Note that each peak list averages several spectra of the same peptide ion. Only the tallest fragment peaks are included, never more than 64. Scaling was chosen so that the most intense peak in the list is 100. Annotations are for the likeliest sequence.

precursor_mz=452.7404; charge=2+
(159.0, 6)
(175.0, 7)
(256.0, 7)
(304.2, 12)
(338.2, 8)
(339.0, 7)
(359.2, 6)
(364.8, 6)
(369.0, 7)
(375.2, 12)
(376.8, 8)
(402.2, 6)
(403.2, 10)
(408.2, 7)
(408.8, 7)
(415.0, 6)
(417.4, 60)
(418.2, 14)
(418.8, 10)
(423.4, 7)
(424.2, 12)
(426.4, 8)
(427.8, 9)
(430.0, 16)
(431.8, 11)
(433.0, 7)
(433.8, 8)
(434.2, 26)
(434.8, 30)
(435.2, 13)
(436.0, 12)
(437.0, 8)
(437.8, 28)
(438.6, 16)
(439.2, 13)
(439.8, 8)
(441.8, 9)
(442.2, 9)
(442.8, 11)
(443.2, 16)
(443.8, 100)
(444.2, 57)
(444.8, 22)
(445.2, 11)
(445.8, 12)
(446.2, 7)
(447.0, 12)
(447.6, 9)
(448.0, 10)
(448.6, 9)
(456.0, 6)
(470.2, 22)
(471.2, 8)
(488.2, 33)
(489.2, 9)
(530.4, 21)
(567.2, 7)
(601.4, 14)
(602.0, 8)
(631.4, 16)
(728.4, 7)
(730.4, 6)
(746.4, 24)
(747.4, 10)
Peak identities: 443.8 p-H2O^2+ | 417.4 y3 or y7^2+ | 488.2 b5 | 746.4 y6 | 470.2 b5-H2O | 530.4 y4 | 631.4 y5 | 601.4 b6 | 304.2 y2 | 375.2 b4 | 747.4 y6 M+1 | 489.2 b5 M+1 | 471.2 b5-H2O M+1 | 728.4 y6-H2O | 730.4 b7 | 159.0 b2
Peptide: ASDTLLER
Confidence in the match: 99%
Next best: none found
Chemical formula: C37H65N11O15
Monoisotopic mass: 903.4662 Da

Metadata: Organism: Danio rerio. Which fragmentation method? CID. Expect fragment mass errors of up to 0.5 m/z.